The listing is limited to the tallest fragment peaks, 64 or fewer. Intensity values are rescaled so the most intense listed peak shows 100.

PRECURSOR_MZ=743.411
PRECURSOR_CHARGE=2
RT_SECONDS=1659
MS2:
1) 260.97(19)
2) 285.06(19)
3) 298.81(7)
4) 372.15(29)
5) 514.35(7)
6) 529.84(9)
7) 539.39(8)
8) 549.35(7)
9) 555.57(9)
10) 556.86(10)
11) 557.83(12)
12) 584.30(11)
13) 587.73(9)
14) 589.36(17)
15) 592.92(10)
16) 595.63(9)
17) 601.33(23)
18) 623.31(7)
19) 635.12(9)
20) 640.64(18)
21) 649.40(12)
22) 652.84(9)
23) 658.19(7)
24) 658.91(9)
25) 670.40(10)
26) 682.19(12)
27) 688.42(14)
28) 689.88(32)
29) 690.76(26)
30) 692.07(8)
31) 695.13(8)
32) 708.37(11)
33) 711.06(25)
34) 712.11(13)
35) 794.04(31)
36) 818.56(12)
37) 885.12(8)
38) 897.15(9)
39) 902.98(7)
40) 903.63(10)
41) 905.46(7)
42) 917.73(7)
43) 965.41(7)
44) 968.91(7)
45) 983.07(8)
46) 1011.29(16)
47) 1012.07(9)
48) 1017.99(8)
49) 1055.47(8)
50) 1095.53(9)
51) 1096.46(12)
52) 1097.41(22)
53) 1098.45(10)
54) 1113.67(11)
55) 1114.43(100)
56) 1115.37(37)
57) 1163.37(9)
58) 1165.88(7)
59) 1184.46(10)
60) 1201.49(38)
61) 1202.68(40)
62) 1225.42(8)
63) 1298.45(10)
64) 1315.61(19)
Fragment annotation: 260.97 [y2 +NK]; 589.36 [y5 +NTL]; 688.42 [y6 +V]; 903.63 [y8 +SK]; 1114.43 [y10 +PN]; 557.83 [y10(2+)]; 1201.49 [y11 +S]; 601.33 [y11(2+)]; 1315.61 [y12 +N]; 658.19 [y12(2+)]; 285.06 [b2 +(+57.02)-IN]; 372.15 [b3 +S]; 1011.29 [b9]; 556.86 [b10(2+) +T]; 1225.42 [b11 +L]; 1096.46 [y10-18]; 1097.41 [y10-17]; 1184.46 [y11-17]; 1095.53 [b10-17]; 1098.45 [y10-17+i]; 1115.37 [y10+i]
Peptide: (+57.02)-INSPNSKVNTLNK (prob. 0.80)
Precursor neutral mass: 1484.807 Da

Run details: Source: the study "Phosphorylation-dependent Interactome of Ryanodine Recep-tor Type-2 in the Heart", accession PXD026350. Origin (species): Mus musculus. The sample: material: heart ventricle lysate. The digest was prepared with trypsin. Instrument used: LTQ Orbitrap Discovery. Fragmentation used: CID. Fragments were measured at unit resolution, so match them within 0.5 m/z.